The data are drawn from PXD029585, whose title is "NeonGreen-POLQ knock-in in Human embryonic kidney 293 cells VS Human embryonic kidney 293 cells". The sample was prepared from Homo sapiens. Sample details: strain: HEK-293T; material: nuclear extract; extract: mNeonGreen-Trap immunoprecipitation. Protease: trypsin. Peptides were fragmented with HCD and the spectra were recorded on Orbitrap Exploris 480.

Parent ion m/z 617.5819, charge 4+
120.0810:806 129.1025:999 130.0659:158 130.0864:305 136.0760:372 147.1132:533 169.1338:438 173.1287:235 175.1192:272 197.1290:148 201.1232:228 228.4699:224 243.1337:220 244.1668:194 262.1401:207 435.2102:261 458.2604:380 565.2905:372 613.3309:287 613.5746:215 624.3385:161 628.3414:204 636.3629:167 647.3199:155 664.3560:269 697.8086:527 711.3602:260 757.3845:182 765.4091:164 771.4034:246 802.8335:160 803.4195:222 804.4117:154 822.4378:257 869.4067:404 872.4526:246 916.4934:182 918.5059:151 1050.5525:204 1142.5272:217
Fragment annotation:
147.1132 → y1
244.1668 → y2
628.3414 → y6
757.3845 → y7
647.3199 → y12(2+)
711.3602 → y13(2+)
129.1025 → y1-H2O
130.0864 → y1-NH3
916.4934 → b9-NH3
458.2604 → b9-H2O(2+)
613.3309 → parent-NH3(4+)
Proposed sequence: QGLLHVGDIIKEVNGHEVGNNPK
Posterior probability: 0.90
Monoisotopic mass: 2466.2979 Da; Explained intensity: 32%; Cleavages seen: 6 of 22; Source protein: Protein PALS2 (PALS2, Q9NZW5); Protein positions: 166-188; Taxon: Homo sapiens